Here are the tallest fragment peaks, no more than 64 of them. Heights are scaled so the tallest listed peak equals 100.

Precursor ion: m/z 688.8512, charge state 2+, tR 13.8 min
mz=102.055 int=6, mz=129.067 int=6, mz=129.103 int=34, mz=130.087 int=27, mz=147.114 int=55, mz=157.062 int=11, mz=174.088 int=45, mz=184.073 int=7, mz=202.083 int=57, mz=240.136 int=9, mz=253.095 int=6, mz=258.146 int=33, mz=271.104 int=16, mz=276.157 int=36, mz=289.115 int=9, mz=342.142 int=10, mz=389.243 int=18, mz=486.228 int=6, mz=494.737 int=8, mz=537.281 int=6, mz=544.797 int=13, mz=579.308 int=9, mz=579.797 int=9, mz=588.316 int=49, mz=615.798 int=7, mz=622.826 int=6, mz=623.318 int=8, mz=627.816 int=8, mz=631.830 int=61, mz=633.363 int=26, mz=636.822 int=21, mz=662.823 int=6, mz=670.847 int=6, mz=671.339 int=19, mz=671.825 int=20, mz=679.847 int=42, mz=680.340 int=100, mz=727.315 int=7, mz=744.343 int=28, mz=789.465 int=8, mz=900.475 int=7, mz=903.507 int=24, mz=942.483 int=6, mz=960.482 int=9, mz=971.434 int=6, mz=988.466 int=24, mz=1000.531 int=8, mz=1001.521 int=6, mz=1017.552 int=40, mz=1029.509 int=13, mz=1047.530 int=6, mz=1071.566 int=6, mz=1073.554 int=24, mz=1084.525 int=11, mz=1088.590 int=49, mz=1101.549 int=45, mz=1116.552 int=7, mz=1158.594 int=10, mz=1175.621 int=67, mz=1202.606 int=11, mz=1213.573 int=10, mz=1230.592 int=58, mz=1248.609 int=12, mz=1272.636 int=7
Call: NSSANNRPFLEK
Posterior probability: 99%
Calculated monoisotopic mass: 1375.6844 Da
Mass error: +2.5 ppm
Explained intensity: 84%
Bond coverage: 10 of 11
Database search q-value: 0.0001
Protein match: DUF262 domain-containing protein (SAMN02745219_00395, A0A1M6BD35)
Protein positions: 508-519
Residues the ladder does not order: P8-F9
What each peak is:
y1 +K 147.11
y2 +E 276.16
y3 +L 389.24
y5 +PF 633.36
y6 +R 789.47
y7 +N 903.51
y8 +N 1017.55
y9 +A 1088.59
y9²⁺ 544.80
y10 +S 1175.62
y10²⁺ 588.32
y11²⁺ +S 631.83
b2 +NS 202.08
b3 +S 289.12
b7 744.34
b9 +PF 988.47
b9²⁺ 494.74
b10 +L 1101.55
b11 +E 1230.59
b11²⁺ 615.80
y1-H2O 129.10
y1-NH3 130.09
y2-H2O 258.15
y8-NH3 1000.53
y9-NH3 1071.57
y10-NH3 1158.59
y10-H2O²⁺ 579.31
y10-NH3²⁺ 579.80
y11-H2O²⁺ 622.83
y11-NH3²⁺ 623.32
b2-H2O 184.07
b3-H2O 271.10
b4-H2O 342.14
b7-NH3 727.32
b9-NH3 971.43
b10-NH3 1084.53
b11-NH3 1213.57
a2 174.09
a10 1073.55
prec-H2O²⁺ 679.85
prec-NH3²⁺ 680.34
Imm-E 102.06

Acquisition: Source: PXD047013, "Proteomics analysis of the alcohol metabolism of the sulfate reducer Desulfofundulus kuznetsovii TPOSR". Sample: Desulfofundulus sp. TPOSR. Sample details: strain: TPOSR (DSM 110707); genome: GCF_011393055.1; material: cells; treatment: lactate (20 mM) as electron donor; time: mid-exponential phase. For digestion, trypsin was used. Setup: Orbitrap Exploris 480, HCD.